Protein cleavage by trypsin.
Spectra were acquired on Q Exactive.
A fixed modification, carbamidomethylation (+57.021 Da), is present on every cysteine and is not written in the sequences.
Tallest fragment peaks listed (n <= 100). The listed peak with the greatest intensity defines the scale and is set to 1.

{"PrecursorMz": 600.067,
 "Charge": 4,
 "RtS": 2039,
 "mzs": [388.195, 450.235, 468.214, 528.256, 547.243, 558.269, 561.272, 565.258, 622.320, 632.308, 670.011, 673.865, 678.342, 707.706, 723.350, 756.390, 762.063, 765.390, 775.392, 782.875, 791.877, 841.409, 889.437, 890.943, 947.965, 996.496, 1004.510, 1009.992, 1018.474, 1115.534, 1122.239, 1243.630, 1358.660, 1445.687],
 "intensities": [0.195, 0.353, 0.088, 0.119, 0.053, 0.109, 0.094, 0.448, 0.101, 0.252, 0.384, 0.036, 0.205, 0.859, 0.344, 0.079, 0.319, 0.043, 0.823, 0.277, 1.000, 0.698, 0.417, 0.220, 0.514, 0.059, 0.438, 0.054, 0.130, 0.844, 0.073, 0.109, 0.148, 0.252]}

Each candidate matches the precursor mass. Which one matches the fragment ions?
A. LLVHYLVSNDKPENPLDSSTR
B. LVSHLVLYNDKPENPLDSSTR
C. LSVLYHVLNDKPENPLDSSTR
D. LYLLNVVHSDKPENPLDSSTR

D. Totals of matched b and y ions: 13 for A, 13 for B, 13 for C and 25 for D.

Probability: 0.99
Fragment annotation:
m/z 388.195: y7++
m/z 450.235: y4
m/z 528.256: y14+++
m/z 547.243: y5-H2O
m/z 558.269: y10++
m/z 561.272: y15+++
m/z 565.258: y5
m/z 622.320: y11++
m/z 632.308: y17+++
m/z 670.011: y18+++
m/z 678.342: y6
m/z 707.706: y19+++
m/z 723.350: y13++
m/z 762.063: y20+++
m/z 775.392: y7
m/z 782.875: y14-H2O++
m/z 791.877: y14++
m/z 841.409: y15++
m/z 889.437: y8
m/z 890.943: y16++
m/z 947.965: y17++
m/z 1004.510: y18++
m/z 1018.474: y9
m/z 1115.534: y10
m/z 1243.630: y11
m/z 1358.660: y12
m/z 1445.687: y13